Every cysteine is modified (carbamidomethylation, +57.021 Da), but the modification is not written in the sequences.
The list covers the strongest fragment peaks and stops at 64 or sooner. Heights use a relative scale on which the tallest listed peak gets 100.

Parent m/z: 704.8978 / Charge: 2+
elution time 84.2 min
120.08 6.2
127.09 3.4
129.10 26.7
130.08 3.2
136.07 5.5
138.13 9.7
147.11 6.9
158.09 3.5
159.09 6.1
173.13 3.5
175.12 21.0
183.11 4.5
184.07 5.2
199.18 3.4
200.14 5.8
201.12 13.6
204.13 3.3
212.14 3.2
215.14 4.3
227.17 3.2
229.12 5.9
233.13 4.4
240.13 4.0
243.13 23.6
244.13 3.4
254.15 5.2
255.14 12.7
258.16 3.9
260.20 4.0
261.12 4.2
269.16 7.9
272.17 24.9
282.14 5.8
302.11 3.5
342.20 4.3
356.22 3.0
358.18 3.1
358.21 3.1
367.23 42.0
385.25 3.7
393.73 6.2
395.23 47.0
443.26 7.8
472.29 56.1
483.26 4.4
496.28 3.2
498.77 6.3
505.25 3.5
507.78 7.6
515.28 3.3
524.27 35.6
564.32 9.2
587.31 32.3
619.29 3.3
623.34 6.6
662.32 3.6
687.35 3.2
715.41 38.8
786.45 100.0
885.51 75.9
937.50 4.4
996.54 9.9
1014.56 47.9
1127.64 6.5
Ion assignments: 175.12 (y1); 272.17 (y2); 385.25 (y3); 472.29 (y4); 587.31 (y5); 715.41 (y6); 358.21 (y6^2); 786.45 (y7); 393.73 (y7^2); 885.51 (y8); 443.26 (y8^2); 1014.56 (y9); 507.78 (y9^2); 1127.64 (y10); 564.32 (y10^2); 282.14 (b3); 395.23 (b4); 524.27 (b5); 623.34 (b6); 937.50 (b9); 158.09 (y1-NH3); 255.14 (y2-NH3); 996.54 (y9-H2O); 498.77 (y9-H2O^2); 254.15 (a3); 367.23 (a4); 496.28 (a5); 173.13 (internal-SI-CO); 183.11 (internal-SI-H2O); 199.18 (internal-LL-CO); 200.14 (internal-AK); 201.12 (internal-SI); 215.14 (internal-LE-CO); 227.17 (internal-LL); 229.12 (internal-EV); 243.13 (internal-LE); 244.13 (internal-KD); 342.20 (internal-LEV); 356.22 (internal-LLE)
Possible sequences:
* (pyro)-QGLLEVAKDSIPR [99%]
Formula: C62H105N17O20
Monoisotopic mass: 1407.7722 Da
Matched intensity: 84%
Source protein: Nucleoside diphosphate phosphatase ENTPD5 (ENTPD5, O75356)
Protein's organism: Homo sapiens
Order not shown by the fragments: Q1-L3

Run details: The sample material stems from Homo sapiens. Note that fragmentation was by HCD.